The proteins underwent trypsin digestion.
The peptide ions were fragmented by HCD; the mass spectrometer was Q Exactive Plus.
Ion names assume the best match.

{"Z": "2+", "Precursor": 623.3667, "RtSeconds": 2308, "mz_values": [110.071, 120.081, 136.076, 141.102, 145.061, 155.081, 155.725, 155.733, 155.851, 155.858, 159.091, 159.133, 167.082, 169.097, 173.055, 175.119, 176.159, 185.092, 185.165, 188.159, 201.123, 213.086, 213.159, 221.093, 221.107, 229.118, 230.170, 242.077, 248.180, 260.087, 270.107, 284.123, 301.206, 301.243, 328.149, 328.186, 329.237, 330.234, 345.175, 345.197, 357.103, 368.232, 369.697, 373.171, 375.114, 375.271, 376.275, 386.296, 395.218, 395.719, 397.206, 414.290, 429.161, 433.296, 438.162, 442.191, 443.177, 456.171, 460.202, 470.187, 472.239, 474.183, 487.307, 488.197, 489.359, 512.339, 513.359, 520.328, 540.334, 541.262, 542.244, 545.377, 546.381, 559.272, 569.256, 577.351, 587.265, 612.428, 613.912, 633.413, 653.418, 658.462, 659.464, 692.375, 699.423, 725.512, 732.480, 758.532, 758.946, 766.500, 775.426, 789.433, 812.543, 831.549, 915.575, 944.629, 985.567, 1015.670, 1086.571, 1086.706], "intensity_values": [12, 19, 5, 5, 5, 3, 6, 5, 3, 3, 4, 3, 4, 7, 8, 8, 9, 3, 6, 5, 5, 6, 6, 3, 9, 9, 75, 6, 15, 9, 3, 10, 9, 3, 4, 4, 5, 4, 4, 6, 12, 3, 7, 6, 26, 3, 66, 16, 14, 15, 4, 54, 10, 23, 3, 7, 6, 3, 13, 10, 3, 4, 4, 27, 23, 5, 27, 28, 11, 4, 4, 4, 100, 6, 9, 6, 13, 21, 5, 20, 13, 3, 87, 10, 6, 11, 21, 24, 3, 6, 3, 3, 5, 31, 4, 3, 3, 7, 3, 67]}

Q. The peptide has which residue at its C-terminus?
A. K (lysine).

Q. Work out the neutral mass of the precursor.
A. That works out to 1244.719 Da: (m/z − 1.00728) × 2.

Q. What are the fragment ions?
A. a2+ = 145.061; b2+ = 173.055; tag ion = 230.170; b3-H2O+ = 242.077; b3+ = 260.087; DLV internal = 328.186; b4-H2O+ = 357.103; GSDL internal = 373.171; b4+ = 375.114; y1+ = 376.275; a5+ = 460.202; b5-H2O+ = 470.187; b5+ = 488.197; y2+ = 489.359; y3+ = 546.381; a6+ = 559.272; b6-H2O+ = 569.256; b6+ = 587.265; y4+ = 659.464; y5+ = 758.532

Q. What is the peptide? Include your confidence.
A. DGSDLVIGIK[+229.1629] (0.99)

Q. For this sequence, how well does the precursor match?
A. With a calculated m/z of 623.3662, the error comes to +0.8 ppm.

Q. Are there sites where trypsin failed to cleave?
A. Count: 0.

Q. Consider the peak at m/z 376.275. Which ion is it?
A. The ion observed at m/z 376.275 is y1+. It represents the last residue (K), charge 1+.